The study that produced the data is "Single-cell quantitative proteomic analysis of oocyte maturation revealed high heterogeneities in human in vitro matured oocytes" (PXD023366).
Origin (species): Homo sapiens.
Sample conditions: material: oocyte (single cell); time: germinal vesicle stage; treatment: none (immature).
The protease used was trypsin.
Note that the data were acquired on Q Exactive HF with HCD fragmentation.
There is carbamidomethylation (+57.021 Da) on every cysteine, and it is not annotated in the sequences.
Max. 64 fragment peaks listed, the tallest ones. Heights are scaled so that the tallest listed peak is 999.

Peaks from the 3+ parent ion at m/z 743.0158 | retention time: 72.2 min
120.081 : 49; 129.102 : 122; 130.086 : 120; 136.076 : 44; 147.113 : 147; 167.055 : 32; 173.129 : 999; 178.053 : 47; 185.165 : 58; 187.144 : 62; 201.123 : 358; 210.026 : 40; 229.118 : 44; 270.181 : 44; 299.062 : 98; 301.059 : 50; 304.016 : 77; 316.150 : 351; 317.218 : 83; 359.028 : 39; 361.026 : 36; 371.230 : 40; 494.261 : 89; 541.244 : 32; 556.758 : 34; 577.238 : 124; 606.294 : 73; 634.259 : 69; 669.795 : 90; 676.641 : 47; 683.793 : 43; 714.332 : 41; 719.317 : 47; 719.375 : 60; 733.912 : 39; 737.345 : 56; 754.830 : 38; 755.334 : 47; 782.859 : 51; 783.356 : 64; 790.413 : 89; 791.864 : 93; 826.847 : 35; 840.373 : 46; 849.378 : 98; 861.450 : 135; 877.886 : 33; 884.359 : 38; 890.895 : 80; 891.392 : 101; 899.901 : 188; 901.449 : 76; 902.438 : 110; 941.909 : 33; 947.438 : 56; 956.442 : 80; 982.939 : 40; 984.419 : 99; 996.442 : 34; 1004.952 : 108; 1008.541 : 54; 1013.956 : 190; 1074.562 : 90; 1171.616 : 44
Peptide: SLDLTDNALGDGGVAALCEGLK and a potassium ion in place of a proton (+37.956 Da), position not fixed by the fragments, probability 90%
Protein: NACHT, LRR and PYD domains-containing protein 5 (NLRP5, P59047); Protein positions: 1069-1090; Species: Homo sapiens; Precursor neutral mass: 2226.026 Da
Peaks accounted for:
129.102 y1-H2O
130.086 y1-NH3
147.113 y1
173.129 a2
201.123 b2
229.118 int. LD
316.150 b3
317.218 y3
606.294 y5
719.375 y6
737.345 precursor-NH3(3+)
782.859 y16-H2O(2+)
783.356 y16-NH3(2+)
790.413 y7
791.864 y16(2+)
840.373 y17-H2O(2+)
849.378 y17(2+)
861.450 y8
890.895 y18-H2O(2+)
891.392 y18-NH3(2+)
899.901 y18(2+)
947.438 y19-H2O(2+)
956.442 y19(2+)
1004.952 y20-H2O(2+)
1013.956 y20(2+)
1074.562 y11